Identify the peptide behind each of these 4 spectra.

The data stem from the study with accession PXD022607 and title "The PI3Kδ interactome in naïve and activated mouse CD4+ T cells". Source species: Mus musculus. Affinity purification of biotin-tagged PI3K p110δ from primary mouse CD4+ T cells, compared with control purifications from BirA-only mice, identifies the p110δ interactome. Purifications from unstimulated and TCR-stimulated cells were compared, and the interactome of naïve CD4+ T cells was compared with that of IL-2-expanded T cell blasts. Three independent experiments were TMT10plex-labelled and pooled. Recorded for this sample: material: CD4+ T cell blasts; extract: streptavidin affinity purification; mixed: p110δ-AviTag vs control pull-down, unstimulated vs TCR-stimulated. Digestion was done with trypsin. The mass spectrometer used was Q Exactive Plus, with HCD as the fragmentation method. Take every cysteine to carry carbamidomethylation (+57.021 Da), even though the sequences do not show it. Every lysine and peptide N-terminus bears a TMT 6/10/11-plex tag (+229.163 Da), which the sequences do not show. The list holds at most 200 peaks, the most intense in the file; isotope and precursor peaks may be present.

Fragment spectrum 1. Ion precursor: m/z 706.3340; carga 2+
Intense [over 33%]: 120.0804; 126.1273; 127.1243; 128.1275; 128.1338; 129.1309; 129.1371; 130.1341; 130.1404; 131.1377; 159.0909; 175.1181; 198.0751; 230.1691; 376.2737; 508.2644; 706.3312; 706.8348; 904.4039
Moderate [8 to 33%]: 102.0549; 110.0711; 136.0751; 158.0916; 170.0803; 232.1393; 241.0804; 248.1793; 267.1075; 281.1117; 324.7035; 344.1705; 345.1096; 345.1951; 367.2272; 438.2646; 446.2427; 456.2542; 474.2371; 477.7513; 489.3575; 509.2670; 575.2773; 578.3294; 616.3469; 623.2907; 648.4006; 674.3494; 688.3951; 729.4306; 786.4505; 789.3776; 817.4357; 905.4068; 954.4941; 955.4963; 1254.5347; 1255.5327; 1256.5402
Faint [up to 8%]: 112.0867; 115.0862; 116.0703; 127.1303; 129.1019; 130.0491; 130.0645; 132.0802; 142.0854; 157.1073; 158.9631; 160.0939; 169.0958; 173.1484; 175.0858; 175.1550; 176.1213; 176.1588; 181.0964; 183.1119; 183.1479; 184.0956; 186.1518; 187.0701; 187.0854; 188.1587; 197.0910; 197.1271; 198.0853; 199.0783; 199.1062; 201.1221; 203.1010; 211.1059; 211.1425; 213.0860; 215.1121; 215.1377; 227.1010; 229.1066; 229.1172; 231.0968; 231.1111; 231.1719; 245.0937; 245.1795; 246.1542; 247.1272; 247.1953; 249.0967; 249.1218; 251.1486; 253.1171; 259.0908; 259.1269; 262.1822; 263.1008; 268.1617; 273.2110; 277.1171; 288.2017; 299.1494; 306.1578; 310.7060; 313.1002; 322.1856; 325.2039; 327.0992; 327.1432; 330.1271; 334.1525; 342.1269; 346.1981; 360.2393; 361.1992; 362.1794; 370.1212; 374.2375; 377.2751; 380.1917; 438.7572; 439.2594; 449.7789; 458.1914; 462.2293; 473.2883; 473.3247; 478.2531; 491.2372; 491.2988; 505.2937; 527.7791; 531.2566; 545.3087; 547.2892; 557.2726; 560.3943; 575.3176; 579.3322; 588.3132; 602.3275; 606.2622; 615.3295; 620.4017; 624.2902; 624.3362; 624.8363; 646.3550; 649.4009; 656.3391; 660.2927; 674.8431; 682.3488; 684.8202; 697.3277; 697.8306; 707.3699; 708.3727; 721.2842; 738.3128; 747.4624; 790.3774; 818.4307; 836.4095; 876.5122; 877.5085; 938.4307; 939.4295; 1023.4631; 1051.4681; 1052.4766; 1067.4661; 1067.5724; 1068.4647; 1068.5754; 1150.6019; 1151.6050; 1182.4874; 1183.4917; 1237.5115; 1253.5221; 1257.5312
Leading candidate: DETVDDFWR (prob. 0.99)
Monoisotopic mass: 1410.6618 Da
Error: -5.9 ppm
Residues the ladder does not order: none
Fragment matches: 102.0549: immonium E; 112.0867: immonium R-NH3; 120.0804: immonium F; 126.1273: reporter ion; 127.1243: reporter ion; 127.1303: reporter ion; 128.1275: reporter ion; 128.1338: reporter ion; 129.1309: reporter ion; 129.1371: reporter ion; 130.1341: reporter ion; 130.1404: reporter ion; 131.1377: reporter ion; 157.1073: y1-H2O; 158.0916: y1-NH3; 159.0909: immonium W; 160.0939: immonium W+i; 175.1181: y1; 176.1213: y1+i; 230.1691: cleaved tag; 231.1719: cleaved tag+i; 330.1271: internal-VDD; 344.1705: y2-NH3; 345.1951: b1; 346.1981: b1+i; 361.1992: y2; 446.2427: a2; 474.2371: b2; 491.2372: y3-NH3; 508.2644: y3; 509.2670: y3+i; 547.2892: a3; 557.2726: b3-H2O; 575.2773: b3; 606.2622: y4-NH3; 623.2907: y4; 624.2902: y4+i; 646.3550: a4; 656.3391: b4-H2O; 674.3494: b4; 697.3277: precursor-H2O(2+); 697.8306: precursor-H2O(2+)+i; 706.3312: precursor(2+); 706.8348: precursor(2+)+i; 721.2842: y5-NH3; 738.3128: y5; 789.3776: b5; 790.3774: b5+i; 904.4039: b6; 905.4068: b6+i; 938.4307: y7; 939.4295: y7+i; 1051.4681: b7; 1052.4766: b7+i; 1067.4661: y8; 1068.4647: y8+i

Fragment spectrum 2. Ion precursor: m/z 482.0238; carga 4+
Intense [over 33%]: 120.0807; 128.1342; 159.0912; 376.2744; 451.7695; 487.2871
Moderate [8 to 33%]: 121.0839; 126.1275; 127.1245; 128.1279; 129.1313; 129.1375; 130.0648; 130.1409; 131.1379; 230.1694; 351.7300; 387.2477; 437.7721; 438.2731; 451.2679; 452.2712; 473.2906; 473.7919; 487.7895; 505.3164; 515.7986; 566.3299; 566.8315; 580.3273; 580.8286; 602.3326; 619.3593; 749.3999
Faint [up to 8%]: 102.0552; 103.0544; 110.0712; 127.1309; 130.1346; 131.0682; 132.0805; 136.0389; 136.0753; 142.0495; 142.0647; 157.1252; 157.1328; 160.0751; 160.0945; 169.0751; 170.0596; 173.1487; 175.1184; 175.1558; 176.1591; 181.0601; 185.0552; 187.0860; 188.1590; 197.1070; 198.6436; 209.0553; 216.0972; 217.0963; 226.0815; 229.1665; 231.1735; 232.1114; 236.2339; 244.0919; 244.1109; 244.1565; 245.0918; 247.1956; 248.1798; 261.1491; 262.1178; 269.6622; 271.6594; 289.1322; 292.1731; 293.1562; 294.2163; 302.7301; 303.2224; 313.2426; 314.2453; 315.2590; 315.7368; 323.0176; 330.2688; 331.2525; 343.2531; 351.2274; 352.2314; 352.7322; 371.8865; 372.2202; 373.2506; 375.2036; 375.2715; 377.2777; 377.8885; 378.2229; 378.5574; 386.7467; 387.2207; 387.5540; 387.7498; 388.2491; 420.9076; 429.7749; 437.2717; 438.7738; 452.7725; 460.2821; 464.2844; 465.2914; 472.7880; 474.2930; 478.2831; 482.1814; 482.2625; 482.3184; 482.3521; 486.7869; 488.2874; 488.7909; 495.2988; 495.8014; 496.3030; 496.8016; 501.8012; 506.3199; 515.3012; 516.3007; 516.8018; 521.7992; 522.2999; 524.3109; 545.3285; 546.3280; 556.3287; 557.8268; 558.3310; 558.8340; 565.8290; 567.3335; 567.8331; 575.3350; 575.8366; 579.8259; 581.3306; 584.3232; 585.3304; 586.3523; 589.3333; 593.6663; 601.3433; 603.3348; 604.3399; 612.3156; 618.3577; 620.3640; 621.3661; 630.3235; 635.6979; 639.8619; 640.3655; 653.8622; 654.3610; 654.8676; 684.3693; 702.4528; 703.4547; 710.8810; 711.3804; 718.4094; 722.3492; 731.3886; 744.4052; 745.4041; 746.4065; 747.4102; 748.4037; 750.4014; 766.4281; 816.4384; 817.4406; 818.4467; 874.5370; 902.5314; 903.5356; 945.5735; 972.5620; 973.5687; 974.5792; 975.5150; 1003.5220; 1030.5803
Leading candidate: KDAEAWFNEK (prob. 0.99)
Monoisotopic mass: 1924.0663 Da
Error: -0.1 ppm
Residues the ladder does not order: none
Fragment matches: 102.0552: immonium E; 120.0807: immonium F; 121.0839: immonium F+i; 126.1275: reporter ion; 127.1245: reporter ion; 127.1309: reporter ion; 128.1279: reporter ion; 128.1342: reporter ion; 129.1313: reporter ion; 129.1375: reporter ion; 130.1346: reporter ion; 130.1409: reporter ion; 131.1379: reporter ion; 159.0912: immonium W; 160.0945: immonium W+i; 216.0972: internal-NE-CO; 226.0815: internal-NE-H2O; 230.1694: cleaved tag; 231.1735: cleaved tag+i; 244.0919: internal-NE; 244.1565: y2-H2O(2+); 262.1178: internal-FN; 294.2163: b1(2+); 351.7300: b2(2+); 352.2314: b2(2+)+i; 352.7322: b2(2+)+2i; 375.2036: y4-NH3(2+); 376.2744: y1; 377.2777: y1+i; 387.2477: b3(2+); 387.7498: b3(2+)+i; 388.2491: b3(2+)+2i; 451.7695: b4(2+); 452.2712: b4(2+)+i; 452.7725: b4(2+)+2i; 478.2831: b5-H2O(2+); 487.2871: b5(2+); 487.7895: b5(2+)+i; 488.2874: b5(2+)+2i; 488.7909: b5(2+)+3i; 505.3164: y2; 506.3199: y2+i; 580.3273: b6(2+); 580.8286: b6(2+)+i; 581.3306: b6(2+)+2i; 601.3433: y3-H2O; 602.3326: y3-NH3; 603.3348: y3-NH3+i; 604.3399: y3-NH3+2i; 612.3156: y8(2+); 619.3593: y3; 620.3640: y3+i; 621.3661: y3+2i; 653.8622: b7(2+); 654.3610: b7(2+)+i; 654.8676: b7(2+)+2i; 702.4528: b2; 703.4547: b2+i; 710.8810: b8(2+); 711.3804: b8(2+)+i; 749.3999: y4-NH3; 750.4014: y4-NH3+i; 766.4281: y4; 874.5370: a4; 902.5314: b4; 903.5356: b4+i; 945.5735: a5; 973.5687: b5; 974.5792: b5+i

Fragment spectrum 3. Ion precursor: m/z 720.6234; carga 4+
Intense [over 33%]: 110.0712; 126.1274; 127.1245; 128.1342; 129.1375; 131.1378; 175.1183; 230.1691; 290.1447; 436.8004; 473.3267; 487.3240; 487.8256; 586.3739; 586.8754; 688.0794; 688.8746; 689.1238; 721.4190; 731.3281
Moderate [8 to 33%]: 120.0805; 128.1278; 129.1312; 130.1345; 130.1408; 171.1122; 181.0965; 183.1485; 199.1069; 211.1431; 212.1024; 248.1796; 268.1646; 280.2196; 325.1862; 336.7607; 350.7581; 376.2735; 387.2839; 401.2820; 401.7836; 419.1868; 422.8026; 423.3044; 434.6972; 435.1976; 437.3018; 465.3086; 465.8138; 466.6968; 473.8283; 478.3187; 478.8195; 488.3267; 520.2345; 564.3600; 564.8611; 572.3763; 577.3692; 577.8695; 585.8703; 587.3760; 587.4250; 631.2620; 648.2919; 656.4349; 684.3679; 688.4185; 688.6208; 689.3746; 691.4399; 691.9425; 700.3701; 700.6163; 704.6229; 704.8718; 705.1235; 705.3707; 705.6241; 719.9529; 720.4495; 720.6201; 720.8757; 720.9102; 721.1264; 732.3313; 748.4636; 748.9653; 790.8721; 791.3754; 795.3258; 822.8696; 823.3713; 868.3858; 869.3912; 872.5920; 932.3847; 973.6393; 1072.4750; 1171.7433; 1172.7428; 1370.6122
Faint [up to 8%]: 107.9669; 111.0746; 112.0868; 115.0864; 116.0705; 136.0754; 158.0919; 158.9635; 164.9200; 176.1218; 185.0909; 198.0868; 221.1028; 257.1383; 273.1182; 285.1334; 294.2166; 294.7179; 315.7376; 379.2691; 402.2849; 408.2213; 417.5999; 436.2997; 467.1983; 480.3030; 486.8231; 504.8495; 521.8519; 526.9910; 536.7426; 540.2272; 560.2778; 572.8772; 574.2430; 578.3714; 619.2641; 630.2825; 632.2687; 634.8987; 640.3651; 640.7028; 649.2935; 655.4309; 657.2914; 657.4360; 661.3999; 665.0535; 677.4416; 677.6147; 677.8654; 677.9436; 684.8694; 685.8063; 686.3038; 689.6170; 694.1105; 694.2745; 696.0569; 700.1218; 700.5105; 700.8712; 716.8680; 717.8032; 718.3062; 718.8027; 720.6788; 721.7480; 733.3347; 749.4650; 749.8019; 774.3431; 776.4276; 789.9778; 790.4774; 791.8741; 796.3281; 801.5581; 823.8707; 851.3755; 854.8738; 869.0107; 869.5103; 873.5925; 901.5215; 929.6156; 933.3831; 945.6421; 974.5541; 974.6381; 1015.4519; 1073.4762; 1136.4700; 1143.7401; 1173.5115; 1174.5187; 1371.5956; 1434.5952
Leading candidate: KLTATPTPLGGM(ox)TGFHM(ox)QTEDR (prob. 0.99)
Monoisotopic mass: 2878.4723 Da
Error: -2.7 ppm
Residues the ladder does not order: P6-T7
Fragment matches: 110.0712: immonium H; 111.0746: immonium H+i; 112.0868: immonium R-NH3; 120.0805: immonium F; 126.1274: reporter ion; 127.1245: reporter ion; 128.1278: reporter ion; 128.1342: reporter ion; 129.1312: reporter ion; 129.1375: reporter ion; 130.1345: reporter ion; 130.1408: reporter ion; 131.1378: reporter ion; 158.0919: y1-NH3; 171.1122: internal-LG; 175.1183: y1; 176.1218: y1+i; 181.0965: internal-TP-H2O; 183.1485: internal-PL-CO; 199.1069: internal-TP; 211.1431: internal-PL; 230.1691: cleaved tag; 257.1383: internal-FH-CO; 268.1646: internal-PLG; 273.1182: y2-NH3; 285.1334: internal-FH; 290.1447: y2; 294.2166: b1(2+); 294.7179: b1(2+)+i; 325.1862: internal-PLGG; 350.7581: b2(2+); 401.2820: b3(2+); 401.7836: b3(2+)+i; 402.2849: b3(2+)+2i; 419.1868: y3; 434.6972: y7-CH4SO(2+); 435.1976: y7-CH4SO(2+)+i; 436.8004: b4(2+); 437.3018: b4(2+)+i; 466.6968: y7(2+); 467.1983: y7(2+)+i; 478.3187: b5-H2O(2+); 478.8195: b5-H2O(2+)+i; 487.3240: b5(2+); 487.8256: b5(2+)+i; 488.3267: b5(2+)+2i; 520.2345: y4; 540.2272: y8(2+); 577.3692: b7-H2O(2+); 577.8695: b7-H2O(2+)+i; 578.3714: b7-H2O(2+)+2i; 586.3739: b7(2+); 586.8754: b7(2+)+i; 587.3760: b7(2+)+2i; 587.4250: b1; 619.2641: y10(2+); 630.2825: y5-H2O; 631.2620: y5-NH3; 632.2687: y5-NH3+i; 634.8987: b8(2+); 648.2919: y5; 649.2935: y5+i; 691.4399: b9(2+); 691.9425: b9(2+)+i; 700.5105: b2; 704.6229: precursor-CH4SO(4+); 704.8718: precursor-CH4SO(4+)+i; 705.1235: precursor-CH4SO(4+)+2i; 705.3707: precursor-CH4SO(4+)+3i; 720.6201: precursor(4+); 720.8757: precursor(4+)+i; 721.1264: precursor(4+)+2i; 731.3281: y6-CH4SO; 732.3313: y6-CH4SO+i; 733.3347: y6-CH4SO+2i; 748.4636: b11(2+); 748.9653: b11(2+)+i; 749.4650: b11(2+)+2i; 795.3258: y6; 796.3281: y6+i; 801.5581: b3; 822.8696: y15-CH4SO(2+); 823.3713: y15-CH4SO(2+)+i; 823.8707: y15-CH4SO(2+)+2i; 854.8738: y15(2+); 868.3858: y7-CH4SO; 869.3912: y7-CH4SO+i; 872.5920: b4; 873.5925: b4+i; 932.3847: y7; 933.3831: y7+i; 945.6421: a5; 973.6393: b5; 974.5541: b15(2+); 974.6381: b5+i; 1015.4519: y8-CH4SO; 1072.4750: y9-CH4SO; 1073.4762: y9-CH4SO+i; 1136.4700: y9; 1143.7401: a7; 1171.7433: b7; 1172.7428: b7+i; 1434.5952: y13-CH4SO

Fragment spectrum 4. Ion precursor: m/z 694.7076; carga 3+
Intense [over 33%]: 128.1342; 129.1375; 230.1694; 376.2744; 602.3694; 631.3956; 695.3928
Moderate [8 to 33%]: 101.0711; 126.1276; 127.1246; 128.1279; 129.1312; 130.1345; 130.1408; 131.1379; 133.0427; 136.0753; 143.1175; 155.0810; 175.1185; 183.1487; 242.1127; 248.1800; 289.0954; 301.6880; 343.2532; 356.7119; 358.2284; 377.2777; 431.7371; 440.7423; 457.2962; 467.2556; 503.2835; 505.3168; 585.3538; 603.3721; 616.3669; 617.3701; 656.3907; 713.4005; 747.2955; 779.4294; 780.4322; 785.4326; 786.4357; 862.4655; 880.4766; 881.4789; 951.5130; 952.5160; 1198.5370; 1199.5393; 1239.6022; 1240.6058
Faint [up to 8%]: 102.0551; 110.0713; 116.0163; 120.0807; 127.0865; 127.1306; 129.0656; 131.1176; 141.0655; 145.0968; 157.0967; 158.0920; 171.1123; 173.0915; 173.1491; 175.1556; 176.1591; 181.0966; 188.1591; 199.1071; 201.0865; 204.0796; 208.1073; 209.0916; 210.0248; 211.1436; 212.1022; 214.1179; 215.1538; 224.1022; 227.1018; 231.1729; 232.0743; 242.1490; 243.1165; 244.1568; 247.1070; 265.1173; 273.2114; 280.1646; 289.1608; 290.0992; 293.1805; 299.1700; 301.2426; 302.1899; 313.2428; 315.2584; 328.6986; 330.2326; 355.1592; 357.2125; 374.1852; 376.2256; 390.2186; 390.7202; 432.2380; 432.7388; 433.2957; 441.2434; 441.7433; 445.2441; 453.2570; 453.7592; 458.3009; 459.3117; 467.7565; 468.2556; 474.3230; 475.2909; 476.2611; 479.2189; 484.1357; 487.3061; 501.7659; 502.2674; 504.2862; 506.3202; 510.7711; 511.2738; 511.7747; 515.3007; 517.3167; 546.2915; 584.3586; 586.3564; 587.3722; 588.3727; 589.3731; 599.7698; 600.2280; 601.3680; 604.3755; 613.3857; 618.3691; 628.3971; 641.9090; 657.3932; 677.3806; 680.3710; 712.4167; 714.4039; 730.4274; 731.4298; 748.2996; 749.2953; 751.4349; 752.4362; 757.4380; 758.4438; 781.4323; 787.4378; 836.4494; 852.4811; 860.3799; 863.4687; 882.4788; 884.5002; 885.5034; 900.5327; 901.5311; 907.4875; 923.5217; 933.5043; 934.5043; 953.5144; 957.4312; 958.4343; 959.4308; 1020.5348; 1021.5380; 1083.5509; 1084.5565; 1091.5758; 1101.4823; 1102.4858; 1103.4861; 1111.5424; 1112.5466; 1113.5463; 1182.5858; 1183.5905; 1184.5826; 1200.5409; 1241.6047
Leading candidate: LCLYTACAGIQPEK (prob. 0.99)
Monoisotopic mass: 2081.1055 Da
Error: -2.2 ppm
Residues the ladder does not order: none
Fragment matches: 101.0711: immonium Q; 102.0551: immonium E; 126.1276: reporter ion; 127.1246: reporter ion; 127.1306: reporter ion; 128.1279: reporter ion; 128.1342: reporter ion; 129.0656: internal-AG; 129.1312: reporter ion; 129.1375: reporter ion; 130.1345: reporter ion; 130.1408: reporter ion; 131.1379: reporter ion; 133.0427: immonium C(cam); 136.0753: immonium Y; 143.1175: internal-GI-CO; 145.0968: internal-TA-CO; 155.0810: internal-TA-H2O; 171.1123: internal-GI; 173.0915: internal-TA; 199.1071: internal-PE-CO; 204.0796: internal-AC-CO; 209.0916: internal-PE-H2O; 227.1018: internal-PE; 230.1694: cleaved tag; 231.1729: cleaved tag+i; 232.0743: internal-AC; 242.1490: internal-IQ; 244.1568: y2-H2O(2+); 247.1070: internal-YT-H2O; 265.1173: internal-YT; 289.0954: internal-CAG; 290.0992: internal-CAG+i; 299.1700: internal-GIQ; 301.6880: y3(2+); 302.1899: y3(2+)+i; 315.2584: a1; 343.2532: b1; 355.1592: internal-QPE; 356.7119: y4-H2O(2+); 357.2125: y4-H2O(2+)+i; 376.2744: y1; 377.2777: y1+i; 475.2909: a2; 487.3061: y2-H2O; 503.2835: b2; 504.2862: b2+i; 505.3168: y2; 506.3202: y2+i; 584.3586: y3-H2O; 588.3727: a3; 589.3731: a3+i; 602.3694: y3; 603.3721: y3+i; 604.3755: y3+2i; 616.3669: b3; 617.3701: b3+i; 618.3691: b3+2i; 712.4167: y4-H2O; 713.4005: y4-NH3; 714.4039: y4-NH3+i; 730.4274: y4; 731.4298: y4+i; 751.4349: a4; 752.4362: a4+i; 779.4294: b4; 780.4322: b4+i; 781.4323: b4+2i; 852.4811: a5; 862.4655: b5-H2O; 863.4687: b5-H2O+i; 880.4766: b5; 881.4789: b5+i; 882.4788: b5+2i; 900.5327: y6; 901.5311: y6+i; 923.5217: a6; 933.5043: b6-H2O; 934.5043: b6-H2O+i; 951.5130: b6; 952.5160: b6+i; 953.5144: b6+2i; 1083.5509: a7; 1084.5565: a7+i; 1111.5424: b7; 1112.5466: b7+i; 1113.5463: b7+2i; 1182.5858: b8; 1183.5905: b8+i; 1239.6022: b9; 1240.6058: b9+i; 1241.6047: b9+2i